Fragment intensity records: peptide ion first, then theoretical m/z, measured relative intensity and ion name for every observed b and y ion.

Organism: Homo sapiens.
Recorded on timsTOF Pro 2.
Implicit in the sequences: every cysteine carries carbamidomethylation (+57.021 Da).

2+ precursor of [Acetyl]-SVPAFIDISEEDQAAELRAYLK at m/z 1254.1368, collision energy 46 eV
397.208 63 b4
544.277 53 b5
650.398 48 y5
885.472 59 b8
1162.658 100 y10
1277.685 90 y11

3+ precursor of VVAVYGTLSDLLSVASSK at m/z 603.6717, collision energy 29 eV
270.181 76 b3
346.203 100 y7++
369.250 60 b4
491.282 64 y5
578.314 30 y6
690.382 36 b7
691.398 63 y7
803.466 49 b8
804.483 25 y8
919.509 52 y9
1005.525 6 b10
1006.542 23 y10

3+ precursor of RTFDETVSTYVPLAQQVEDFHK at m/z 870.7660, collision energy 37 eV
425.209 68 b7++
468.725 100 b8++
519.249 63 b9++
551.270 63 y9++
650.314 59 b11++
656.338 63 y11++
675.310 34 y5
698.841 53 b12++
705.872 51 y12++
774.378 18 y6
837.928 43 y14++
902.437 11 y7
936.442 82 b8
968.494 62 b17++
1030.495 37 y8
1033.016 40 b18++
1037.490 24 b9
1090.529 11 b19++
1101.532 14 y9
1103.537 59 y19++
1200.553 85 b10
1214.616 6 y10
1299.622 27 b11
1311.669 21 y11
1410.738 33 y12
1573.801 5 y13

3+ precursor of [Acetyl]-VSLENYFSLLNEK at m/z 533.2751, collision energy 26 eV
564.290 60 y9++
616.366 88 y5
628.812 75 y10++
685.354 94 y11++
703.398 100 y6
982.452 69 b8

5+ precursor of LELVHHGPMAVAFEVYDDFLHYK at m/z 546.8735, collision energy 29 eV
310.176 60 y2
393.716 51 b7++
411.711 65 y6++
447.235 57 y3
469.224 70 y7++
507.763 83 b9++
543.282 64 b10++
550.756 69 y8++
560.319 45 y4
592.816 66 b11++
628.334 100 b12++
701.869 51 b13++
707.388 18 y5
729.404 47 b6
766.390 53 b14++
786.426 33 b7
822.414 45 y6
823.398 37 y13++
924.437 35 y15++
937.441 54 y7
1014.519 67 b9
1085.556 31 b10
1100.505 36 y8
1184.625 38 b11
1199.573 7 y9
1255.662 33 b12

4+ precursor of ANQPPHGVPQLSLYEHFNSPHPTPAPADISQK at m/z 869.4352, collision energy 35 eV
314.146 71 b3
379.706 100 y7++
475.287 78 y4
562.801 98 y11++
590.314 56 y5
751.891 66 b14++
801.400 49 b8
829.441 43 y8
922.458 88 y17++
926.494 66 y9
986.979 81 y18++
1026.512 63 b10
1068.511 53 y19++
1124.595 18 y11
1176.069 57 b21++

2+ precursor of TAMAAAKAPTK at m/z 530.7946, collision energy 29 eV
304.133 22 b3
345.213 33 y3
375.170 40 b4
416.250 28 y4
446.207 25 b5
517.244 29 b6
544.345 29 y5
615.382 39 y6
686.420 100 y7
716.376 47 b8
757.457 44 y8
888.497 41 y9
914.476 31 b10

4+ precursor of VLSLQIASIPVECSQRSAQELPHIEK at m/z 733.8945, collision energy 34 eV
541.334 30 b5
654.419 25 b6
718.386 31 y12++
812.488 41 b8
841.918 46 y14++
865.478 25 y7
891.483 100 b16++
906.439 44 y15++
955.973 66 y16++
1004.499 65 y17++
1104.557 51 y19++
1140.076 55 y20++

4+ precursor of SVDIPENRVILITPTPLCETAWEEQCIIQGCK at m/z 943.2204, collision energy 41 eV
302.135 71 b3
307.143 66 y2
364.165 32 y3
415.219 52 b4
492.223 66 y4
505.767 74 b9++
562.309 38 b10++
568.265 72 y9++
605.308 39 y5
618.851 68 b11++
641.314 61 b6
675.393 56 b12++
718.392 80 y6
725.826 47 y11++
725.917 75 b13++
774.443 27 b14++
824.967 50 b15++
873.493 45 b16++
878.422 49 y7
930.035 45 b17++
1006.481 68 y8
1010.527 38 b9
1061.474 47 y17++
1123.611 18 b10
1125.096 50 b20++
1135.523 57 y9
1160.524 82 y19++
1160.615 100 b21++
1211.048 54 y20++
1236.695 34 b11
1253.654 51 b22++
1264.566 52 y10
1349.779 49 b12
1450.645 7 y11
1450.826 27 b13
1526.741 37 b26++
1648.927 57 b15

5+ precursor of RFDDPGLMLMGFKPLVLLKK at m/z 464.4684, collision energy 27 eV
304.177 76 b2
388.292 72 y3
419.204 66 b3
501.376 49 y4
534.231 43 b4
600.444 49 y5
631.283 34 b5
637.407 72 y11++
688.305 100 b6
693.949 61 y12++
713.528 74 y6
759.469 61 y13++
801.389 41 b7
810.581 99 y7
938.676 31 y8
1273.807 59 y11

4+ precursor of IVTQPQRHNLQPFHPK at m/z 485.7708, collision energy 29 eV
244.166 60 y2
381.224 62 y3
490.769 99 y8++
559.299 93 y9++
625.346 88 y5
749.905 100 y12++
823.478 87 b7
866.488 43 y7
980.531 88 y8
1117.590 46 y9

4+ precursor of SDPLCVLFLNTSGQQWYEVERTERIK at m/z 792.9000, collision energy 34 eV
300.119 23 b3
413.203 62 b4
573.234 28 b5
580.325 51 y9++
661.857 61 y10++
672.302 73 b6
754.896 54 y11++
785.386 23 b7
818.926 36 y12++
882.955 51 y13++
911.466 100 y14++
932.455 75 b8
954.982 68 y15++
1005.506 48 y16++
1045.539 37 b9
1062.527 81 y17++
1119.069 38 y18++
1159.582 36 b10
1249.145 15 y20++

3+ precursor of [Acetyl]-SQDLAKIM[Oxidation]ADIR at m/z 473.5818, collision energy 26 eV
343.179 53 b6++
367.697 24 y6++
474.267 26 y4
557.257 40 b5
566.271 27 b10++
621.302 35 y5
645.348 25 y11++
685.352 92 b6
734.387 100 y6